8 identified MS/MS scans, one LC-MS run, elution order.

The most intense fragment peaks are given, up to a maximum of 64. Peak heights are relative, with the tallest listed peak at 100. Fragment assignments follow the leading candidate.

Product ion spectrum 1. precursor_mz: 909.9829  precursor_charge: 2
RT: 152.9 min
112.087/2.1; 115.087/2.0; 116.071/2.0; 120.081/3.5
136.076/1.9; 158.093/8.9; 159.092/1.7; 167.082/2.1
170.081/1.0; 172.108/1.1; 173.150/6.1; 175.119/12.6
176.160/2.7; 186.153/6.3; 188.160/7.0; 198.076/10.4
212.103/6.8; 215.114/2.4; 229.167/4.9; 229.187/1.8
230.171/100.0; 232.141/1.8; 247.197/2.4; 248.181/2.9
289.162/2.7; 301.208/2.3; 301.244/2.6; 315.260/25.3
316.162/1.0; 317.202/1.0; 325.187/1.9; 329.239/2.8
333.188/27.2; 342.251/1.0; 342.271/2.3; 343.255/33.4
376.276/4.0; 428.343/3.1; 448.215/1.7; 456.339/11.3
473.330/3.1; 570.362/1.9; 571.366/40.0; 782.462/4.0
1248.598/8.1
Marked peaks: 112.087 [R-NH3 immonium], 120.081 [F immonium], 158.093 [y(1)-NH3], 175.119 [y(1)], 212.103 [int(PN)], 215.114 [y(2)-NH3], 230.171 [tag ion], 232.141 [y(2)], 315.260 [a(1)], 316.162 [y(3)-NH3], 325.187 [int(PNI)], 333.188 [y(3)], 343.255 [b(1)], 428.343 [a(2)], 448.215 [y(4)], 456.339 [b(2)], 571.366 [b(3)], 782.462 [b(5)], 1248.598 [y(11)]
Best hit: [+229.1629]-IIDPNINSQFDTGR
How sure: confident
Modifications: a TMT 6/10/11-plex tag on the N-terminus; Chemical formula: C76[13C]4H128N21[15N]O26; Measured neutral mass: 1817.951 Da; Order not shown by the fragments: P4-N5, I6-F10

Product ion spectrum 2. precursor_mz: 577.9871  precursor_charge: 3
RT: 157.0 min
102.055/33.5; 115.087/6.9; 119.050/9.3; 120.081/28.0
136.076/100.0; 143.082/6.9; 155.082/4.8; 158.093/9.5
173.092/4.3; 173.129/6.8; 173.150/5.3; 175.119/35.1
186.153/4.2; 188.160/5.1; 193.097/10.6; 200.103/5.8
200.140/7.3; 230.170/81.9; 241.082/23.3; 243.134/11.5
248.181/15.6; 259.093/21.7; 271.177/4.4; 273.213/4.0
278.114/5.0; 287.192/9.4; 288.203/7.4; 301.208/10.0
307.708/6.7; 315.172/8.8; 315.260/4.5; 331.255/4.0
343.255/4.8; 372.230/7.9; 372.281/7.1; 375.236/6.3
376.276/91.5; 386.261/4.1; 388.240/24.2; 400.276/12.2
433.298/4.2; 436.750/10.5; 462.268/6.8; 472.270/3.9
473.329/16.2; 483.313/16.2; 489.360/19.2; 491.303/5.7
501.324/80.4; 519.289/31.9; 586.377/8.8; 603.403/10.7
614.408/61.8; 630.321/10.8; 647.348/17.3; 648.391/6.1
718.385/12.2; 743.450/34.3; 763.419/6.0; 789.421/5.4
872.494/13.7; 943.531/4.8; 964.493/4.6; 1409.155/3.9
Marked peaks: 102.055 [E immonium], 158.093 [y(1)-NH3], 175.119 [y(1)], 230.170 [tag ion], 271.177 [y(2)-NH3], 273.213 [a(1)], 288.203 [y(2)], 301.208 [b(1)], 315.172 [y(6)-H2O²⁺], 375.236 [y(3)], 388.240 [b(2)], 462.268 [y(4)], 473.329 [a(3)], 483.313 [b(3)-H2O], 501.324 [b(3)], 519.289 [y(5)], 614.408 [b(4)], 630.321 [y(6)-NH3], 647.348 [y(6)], 718.385 [y(7)], 743.450 [b(5)], 789.421 [y(8)], 872.494 [b(6)], 943.531 [b(7)]
Best hit: [+229.1629]-ASILEEAAAQGSSIR
How sure: confident
Modifications: a TMT 6/10/11-plex tag on the N-terminus; Chemical formula: C70[13C]4H127N20[15N]O26; Measured neutral mass: 1730.939 Da; Order not shown by the fragments: none

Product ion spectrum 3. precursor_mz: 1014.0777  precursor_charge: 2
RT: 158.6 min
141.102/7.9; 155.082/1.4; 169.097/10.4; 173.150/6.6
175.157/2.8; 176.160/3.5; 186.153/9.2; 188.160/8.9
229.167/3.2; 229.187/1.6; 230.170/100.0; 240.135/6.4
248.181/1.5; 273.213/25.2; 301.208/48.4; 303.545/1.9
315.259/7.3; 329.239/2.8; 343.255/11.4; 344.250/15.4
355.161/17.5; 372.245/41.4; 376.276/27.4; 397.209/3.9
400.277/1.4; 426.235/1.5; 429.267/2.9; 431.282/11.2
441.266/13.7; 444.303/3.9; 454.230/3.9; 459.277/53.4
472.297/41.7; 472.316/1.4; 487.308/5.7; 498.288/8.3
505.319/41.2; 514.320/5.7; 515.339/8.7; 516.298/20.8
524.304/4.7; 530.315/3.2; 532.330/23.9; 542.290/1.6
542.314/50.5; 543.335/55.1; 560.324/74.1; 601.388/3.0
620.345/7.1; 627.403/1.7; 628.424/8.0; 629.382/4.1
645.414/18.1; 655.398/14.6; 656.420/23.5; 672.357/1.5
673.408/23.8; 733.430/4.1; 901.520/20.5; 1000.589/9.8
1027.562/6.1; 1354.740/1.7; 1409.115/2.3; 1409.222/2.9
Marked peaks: 141.102 [int(PA-CO)], 169.097 [int(PA)], 230.170 [tag ion], 240.135 [int(PAA)], 273.213 [a(1)], 301.208 [b(1)], 344.250 [a(2)], 355.161 [int(PAAD)], 372.245 [b(2)], 376.276 [y(1)], 397.209 [int(PALD)], 431.282 [a(3)], 441.266 [b(3)-H2O], 454.230 [int(PAADV)], 459.277 [b(3)], 487.308 [y(2)-H2O], 505.319 [y(2)], 532.330 [a(4)], 542.314 [b(4)-H2O], 560.324 [b(4)], 620.345 [y(3)], 645.414 [a(5)], 655.398 [b(5)-H2O], 673.408 [b(5)], 733.430 [y(4)], 901.520 [y(6)], 1000.589 [y(7)], 1027.562 [b(9)], 1354.740 [y(11)]
Best hit: [+229.1629]-AASTIPAADVPALDEK[+229.1629]
How sure: confident
Modifications: a TMT 6/10/11-plex tag on the N-terminus and a TMT 6/10/11-plex tag on K16; Chemical formula: C84[13C]8H153N19[15N]2O29; Protein: Malate dehydrogenase (EHUX00137_LOCUS3154, A0A6T0FVV8); Position in protein: 202-217; Measured neutral mass: 2026.141 Da; Order not shown by the fragments: P6-D9, P11-A12

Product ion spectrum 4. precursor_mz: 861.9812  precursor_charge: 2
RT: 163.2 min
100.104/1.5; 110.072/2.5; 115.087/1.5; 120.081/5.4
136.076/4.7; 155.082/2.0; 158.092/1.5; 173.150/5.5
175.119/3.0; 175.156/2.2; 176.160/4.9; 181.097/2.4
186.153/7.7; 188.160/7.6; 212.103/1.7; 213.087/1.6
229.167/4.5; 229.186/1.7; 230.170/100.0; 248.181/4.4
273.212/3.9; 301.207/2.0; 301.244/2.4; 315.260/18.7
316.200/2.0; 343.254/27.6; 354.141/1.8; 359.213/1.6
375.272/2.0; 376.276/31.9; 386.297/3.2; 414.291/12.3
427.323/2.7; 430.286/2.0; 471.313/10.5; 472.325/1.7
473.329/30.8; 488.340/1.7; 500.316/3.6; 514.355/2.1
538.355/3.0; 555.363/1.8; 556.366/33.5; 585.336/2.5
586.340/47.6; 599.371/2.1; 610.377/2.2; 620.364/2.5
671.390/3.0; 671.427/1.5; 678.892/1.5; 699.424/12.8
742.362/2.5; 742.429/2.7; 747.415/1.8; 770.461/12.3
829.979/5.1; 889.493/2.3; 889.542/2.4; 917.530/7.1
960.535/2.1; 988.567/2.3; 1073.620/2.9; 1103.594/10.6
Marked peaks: 120.081 [F immonium], 230.170 [tag ion], 315.260 [a(1)], 343.254 [b(1)], 376.276 [y(1)], 386.297 [a(2)], 414.291 [b(2)], 471.313 [b(3)], 473.329 [y(2)], 556.366 [y(3)-CH4SO], 586.340 [b(4)], 620.364 [y(3)], 671.390 [y(4)-CH4SO], 671.427 [a(5)], 699.424 [b(5)], 742.429 [y(5)-CH4SO], 770.461 [b(6)], 829.979 [precursor-CH4SO²⁺], 889.493 [y(6)-CH4SO], 917.530 [b(7)], 960.535 [y(7)-CH4SO], 988.567 [b(8)], 1073.620 [y(8)-CH4SO], 1103.594 [b(9)]
Best hit: [+229.1629]-LAGDLAFADM[+15.9949]PK[+229.1629]
How sure: confident
Modifications: a TMT 6/10/11-plex tag on the N-terminus, oxidation on M10 and a TMT 6/10/11-plex tag on K12; Chemical formula: C72[13C]8H129N15[15N]2O22S; Measured neutral mass: 1721.948 Da; Order not shown by the fragments: none

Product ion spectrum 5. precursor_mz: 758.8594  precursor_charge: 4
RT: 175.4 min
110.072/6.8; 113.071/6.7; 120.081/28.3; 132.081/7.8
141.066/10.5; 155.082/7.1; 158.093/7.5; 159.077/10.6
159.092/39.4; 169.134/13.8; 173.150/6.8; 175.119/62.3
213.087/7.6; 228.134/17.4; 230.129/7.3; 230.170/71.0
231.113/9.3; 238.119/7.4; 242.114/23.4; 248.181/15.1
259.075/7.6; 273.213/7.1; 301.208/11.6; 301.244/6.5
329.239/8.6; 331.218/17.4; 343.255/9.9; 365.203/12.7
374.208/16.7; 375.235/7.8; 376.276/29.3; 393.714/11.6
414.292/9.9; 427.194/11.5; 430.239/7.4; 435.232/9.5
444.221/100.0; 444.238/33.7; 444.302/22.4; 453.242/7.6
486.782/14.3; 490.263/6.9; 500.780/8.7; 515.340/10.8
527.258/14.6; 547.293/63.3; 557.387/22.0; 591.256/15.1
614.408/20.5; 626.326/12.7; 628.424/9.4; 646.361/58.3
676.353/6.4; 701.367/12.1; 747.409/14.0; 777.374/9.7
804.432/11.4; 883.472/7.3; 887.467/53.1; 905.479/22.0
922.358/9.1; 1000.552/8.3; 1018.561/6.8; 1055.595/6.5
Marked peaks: 120.081 [F immonium], 141.066 [int(TG-H2O)], 155.082 [int(PG)], 158.093 [y(1)-NH3], 159.077 [int(TG)], 175.119 [y(1)], 228.134 [int(VQ)], 230.170 [tag ion], 331.218 [b(1)], 427.194 [y(4)-NH3], 444.221 [y(4)], 527.258 [y(5)-CH4SO], 547.293 [b(3)], 591.256 [y(5)], 626.326 [y(6)-CH4SO], 646.361 [b(4)], 747.409 [b(5)], 804.432 [b(6)], 887.467 [b(7)-H2O], 905.479 [b(7)], 1000.552 [b(8)-H2O], 1018.561 [b(8)]
Best hit: [+229.1629]-TTDVTGTIVQFTGDDGSAAEM[+15.9949]VM[+15.9949]PGDR
How sure: fairly confident
Modifications: a TMT 6/10/11-plex tag on the N-terminus, oxidation on M21 and oxidation on M23; Chemical formula: C122[13C]4H203N32[15N]O49S2; Protein: Elongation factor Tu (tufA, H9LTD1); Position in protein: 343-369; Measured neutral mass: 3031.408 Da; Order not shown by the fragments: T2-D3, V9-V22, P24-D26

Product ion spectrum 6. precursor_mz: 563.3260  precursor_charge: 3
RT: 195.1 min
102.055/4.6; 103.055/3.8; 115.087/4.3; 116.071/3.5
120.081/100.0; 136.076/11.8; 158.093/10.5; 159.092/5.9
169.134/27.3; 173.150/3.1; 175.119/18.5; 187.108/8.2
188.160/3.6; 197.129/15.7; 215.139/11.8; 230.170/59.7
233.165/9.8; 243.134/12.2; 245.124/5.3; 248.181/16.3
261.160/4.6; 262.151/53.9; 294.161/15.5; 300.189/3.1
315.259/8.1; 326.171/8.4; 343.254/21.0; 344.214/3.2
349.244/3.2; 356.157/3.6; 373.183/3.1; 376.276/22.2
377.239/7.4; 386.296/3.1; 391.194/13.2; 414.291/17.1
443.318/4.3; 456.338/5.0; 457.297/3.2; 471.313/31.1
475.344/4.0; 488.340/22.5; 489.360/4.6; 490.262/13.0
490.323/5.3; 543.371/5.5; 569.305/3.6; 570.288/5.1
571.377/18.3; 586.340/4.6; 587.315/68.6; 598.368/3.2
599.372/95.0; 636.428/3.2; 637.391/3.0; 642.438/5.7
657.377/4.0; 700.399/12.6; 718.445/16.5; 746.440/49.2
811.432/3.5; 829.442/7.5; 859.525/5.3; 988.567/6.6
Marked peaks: 102.055 [E immonium], 120.081 [F immonium], 158.093 [y(1)-NH3], 169.134 [int(PV-CO)], 175.119 [y(1)], 197.129 [int(PV)], 215.139 [int(LE-CO)], 230.170 [tag ion], 233.165 [int(FL-CO)], 243.134 [int(LE)], 245.124 [y(2)-NH3], 261.160 [int(FL)], 262.151 [y(2)], 294.161 [y(5)²⁺], 315.259 [a(1)], 326.171 [int(PVE)], 343.254 [b(1)], 373.183 [y(3)-H2O], 386.296 [a(2)], 391.194 [y(3)], 414.291 [b(2)], 443.318 [a(3)], 471.313 [b(3)], 490.262 [y(4)], 569.305 [y(5)-H2O], 570.288 [y(5)-NH3], 571.377 [a(4)], 587.315 [y(5)], 599.372 [b(4)], 700.399 [y(6)], 718.445 [a(5)], 746.440 [b(5)], 811.432 [y(7)-H2O], 829.442 [y(7)], 859.525 [b(6)], 988.567 [b(7)]
Best hit: [+229.1629]-LAGQFLELPVESR
How sure: confident
Modifications: a TMT 6/10/11-plex tag on the N-terminus; Chemical formula: C74[13C]4H127N18[15N]O22; Measured neutral mass: 1686.956 Da; Order not shown by the fragments: none

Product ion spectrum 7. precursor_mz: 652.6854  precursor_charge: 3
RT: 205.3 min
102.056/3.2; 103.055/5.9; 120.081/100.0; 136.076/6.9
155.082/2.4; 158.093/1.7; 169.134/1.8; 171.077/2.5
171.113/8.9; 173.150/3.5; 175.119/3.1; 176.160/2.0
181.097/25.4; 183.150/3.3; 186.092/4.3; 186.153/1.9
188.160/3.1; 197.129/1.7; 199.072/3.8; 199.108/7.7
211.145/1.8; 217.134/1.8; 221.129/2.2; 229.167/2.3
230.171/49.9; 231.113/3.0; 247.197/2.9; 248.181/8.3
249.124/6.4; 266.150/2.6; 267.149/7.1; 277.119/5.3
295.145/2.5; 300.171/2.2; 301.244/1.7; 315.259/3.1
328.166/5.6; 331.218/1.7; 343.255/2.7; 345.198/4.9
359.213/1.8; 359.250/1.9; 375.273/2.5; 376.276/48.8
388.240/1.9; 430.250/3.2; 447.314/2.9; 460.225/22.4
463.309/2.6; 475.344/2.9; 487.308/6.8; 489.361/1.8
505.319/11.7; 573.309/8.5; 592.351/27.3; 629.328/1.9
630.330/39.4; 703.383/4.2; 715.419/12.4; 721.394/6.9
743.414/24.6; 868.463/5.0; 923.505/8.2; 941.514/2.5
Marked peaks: 102.056 [E immonium], 120.081 [F immonium], 171.113 [int(IG)], 181.097 [int(PT-H2O)], 183.150 [int(LP-CO)], 199.108 [int(PT)], 211.145 [int(LP)], 221.129 [int(TF-CO)], 230.171 [tag ion], 231.113 [int(TF-H2O)], 249.124 [int(TF)], 267.149 [int(FF-CO)], 277.119 [int(FE)], 295.145 [int(FF)], 345.198 [b(1)], 359.250 [y(1)-NH3], 376.276 [y(1)], 460.225 [b(2)], 487.308 [y(2)-H2O], 505.319 [y(2)], 573.309 [b(3)], 592.351 [y(3)], 630.330 [b(4)], 703.383 [y(4)-H2O], 715.419 [a(5)], 721.394 [y(4)], 743.414 [b(5)], 868.463 [y(5)], 923.505 [b(7)-H2O], 941.514 [b(7)]
Best hit: [+229.1629]-DDIGLPTFFESEK[+229.1629]
How sure: confident
Modifications: a TMT 6/10/11-plex tag on the N-terminus and a TMT 6/10/11-plex tag on K13; Chemical formula: C84[13C]8H140N16[15N]2O28; Measured neutral mass: 1955.034 Da; Order not shown by the fragments: P6-T7

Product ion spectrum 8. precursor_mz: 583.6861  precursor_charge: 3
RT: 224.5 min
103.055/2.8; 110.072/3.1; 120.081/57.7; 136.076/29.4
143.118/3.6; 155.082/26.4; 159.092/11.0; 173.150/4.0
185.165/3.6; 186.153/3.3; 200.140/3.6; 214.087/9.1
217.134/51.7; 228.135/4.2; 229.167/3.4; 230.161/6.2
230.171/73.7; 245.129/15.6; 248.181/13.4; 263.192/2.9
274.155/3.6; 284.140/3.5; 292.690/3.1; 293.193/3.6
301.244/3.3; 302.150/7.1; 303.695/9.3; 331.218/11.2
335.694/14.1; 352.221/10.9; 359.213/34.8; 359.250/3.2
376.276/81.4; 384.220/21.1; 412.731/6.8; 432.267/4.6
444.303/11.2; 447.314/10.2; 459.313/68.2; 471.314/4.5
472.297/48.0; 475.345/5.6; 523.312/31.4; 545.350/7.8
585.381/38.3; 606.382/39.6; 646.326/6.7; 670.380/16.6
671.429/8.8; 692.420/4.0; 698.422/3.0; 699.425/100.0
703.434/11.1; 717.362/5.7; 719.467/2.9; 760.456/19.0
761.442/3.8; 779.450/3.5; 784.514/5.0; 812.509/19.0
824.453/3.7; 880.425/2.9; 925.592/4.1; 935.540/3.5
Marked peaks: 120.081 [F immonium], 155.082 [int(GP)], 200.140 [int(LN-CO)], 217.134 [int(PF-CO)], 228.135 [int(LN)], 230.171 [tag ion], 245.129 [int(PF)], 302.150 [int(GPF)], 303.695 [y(3)-CH4SO²⁺], 331.218 [a(1)], 335.694 [y(3)²⁺], 352.221 [y(4)-CH4SO²⁺], 359.213 [b(1)], 359.250 [y(1)-NH3], 376.276 [y(1)], 384.220 [y(4)²⁺], 412.731 [y(5)²⁺], 444.303 [a(2)], 459.313 [y(2)-CH4SO], 472.297 [b(2)], 523.312 [y(2)], 585.381 [b(3)], 606.382 [y(3)-CH4SO], 670.380 [y(3)], 671.429 [a(4)], 699.425 [b(4)], 703.434 [y(4)-CH4SO], 760.456 [y(5)-CH4SO], 784.514 [a(5)], 812.509 [b(5)], 824.453 [y(5)], 925.592 [b(6)]
Best hit: [+229.1629]-EILNILGPFM[+15.9949]K[+229.1629]
How sure: confident
Modifications: a TMT 6/10/11-plex tag on the N-terminus, oxidation on M10 and a TMT 6/10/11-plex tag on K11; Chemical formula: C76[13C]8H139N15[15N]2O20S; Measured neutral mass: 1748.036 Da; Order not shown by the fragments: none

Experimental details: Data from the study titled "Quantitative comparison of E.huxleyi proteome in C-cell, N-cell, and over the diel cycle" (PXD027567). The analysed material came from Emiliania huxleyi. Digestion protease: trypsin. Precursors were fragmented using HCD; instrument: Q Exactive HF.